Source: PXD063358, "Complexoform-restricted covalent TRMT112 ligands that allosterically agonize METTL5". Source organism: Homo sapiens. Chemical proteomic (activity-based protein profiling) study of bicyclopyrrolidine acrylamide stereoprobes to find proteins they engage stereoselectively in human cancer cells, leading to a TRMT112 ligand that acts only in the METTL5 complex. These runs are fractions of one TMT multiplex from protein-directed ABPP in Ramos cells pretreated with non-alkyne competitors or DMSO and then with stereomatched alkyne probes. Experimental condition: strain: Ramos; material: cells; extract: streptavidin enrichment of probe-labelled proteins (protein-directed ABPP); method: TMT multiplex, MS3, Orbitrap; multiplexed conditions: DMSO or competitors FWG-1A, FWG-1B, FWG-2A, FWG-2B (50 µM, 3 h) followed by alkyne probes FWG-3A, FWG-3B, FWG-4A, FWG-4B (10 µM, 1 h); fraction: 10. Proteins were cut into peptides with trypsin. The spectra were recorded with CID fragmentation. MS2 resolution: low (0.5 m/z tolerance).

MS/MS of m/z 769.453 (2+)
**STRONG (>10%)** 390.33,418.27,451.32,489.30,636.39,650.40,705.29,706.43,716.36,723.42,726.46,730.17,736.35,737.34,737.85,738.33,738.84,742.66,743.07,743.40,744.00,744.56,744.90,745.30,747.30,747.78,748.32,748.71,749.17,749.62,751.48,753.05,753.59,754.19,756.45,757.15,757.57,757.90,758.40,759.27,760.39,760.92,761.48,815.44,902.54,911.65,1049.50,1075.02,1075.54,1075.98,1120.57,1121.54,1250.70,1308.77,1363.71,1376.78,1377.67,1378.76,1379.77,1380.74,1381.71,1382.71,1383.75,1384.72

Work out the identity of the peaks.
716.36 y6 | 815.44 y7 | 902.54 y8 | 1049.50 y9 | 1120.57 y10 | 418.27 b1 | 489.30 b2 | 636.39 b3 | 723.42 b4 | 1250.70 b9 | 1363.71 b10 | 705.29 b4-18 | 390.33 a1 | 760.39 p-18(2+) | 1121.54 y10 13C

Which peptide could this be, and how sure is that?
(tmtpro)-LAFSVTNNVIR (confidence 0.99)

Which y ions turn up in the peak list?
y6, y7, y8, y9 and y10.

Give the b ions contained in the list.
b1, b2, b3, b4, b9 and b10.

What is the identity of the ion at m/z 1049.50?
Assignment for m/z 1049.50: y9, i.e. the last 9 residues (FSVTNNVIR), charge 1+.